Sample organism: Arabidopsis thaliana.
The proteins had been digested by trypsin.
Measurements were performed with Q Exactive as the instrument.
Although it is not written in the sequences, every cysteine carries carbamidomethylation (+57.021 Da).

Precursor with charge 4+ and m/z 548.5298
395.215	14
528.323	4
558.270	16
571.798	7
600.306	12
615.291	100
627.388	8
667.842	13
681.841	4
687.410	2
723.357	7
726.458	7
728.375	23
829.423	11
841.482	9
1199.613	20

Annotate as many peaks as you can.
ion	m/z
y4	558.270
y5	615.291
y6	728.375
y7	829.423
b5	528.323
b6	627.388
b7	726.458
b8	841.482
b10++	571.798
b11	1199.613
b11++	600.306
b12++	681.841
b13-H2O++	723.357

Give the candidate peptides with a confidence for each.
KGDKVVVDWDGYTIGYYGR
Conf.: very strong, 99%

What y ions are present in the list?
y4, y5, y6 and y7.

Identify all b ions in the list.
b5, b6, b7, b8, b10, b11 and b12.

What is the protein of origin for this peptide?
Peptidyl-prolyl cis-trans isomerase FKBP19, chloroplastic (FKBP19, Q9LYR5), residues 134 to 152 (other genes whose proteins hold it: 3).

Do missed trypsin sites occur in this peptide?
2 missed, following K1 and K4.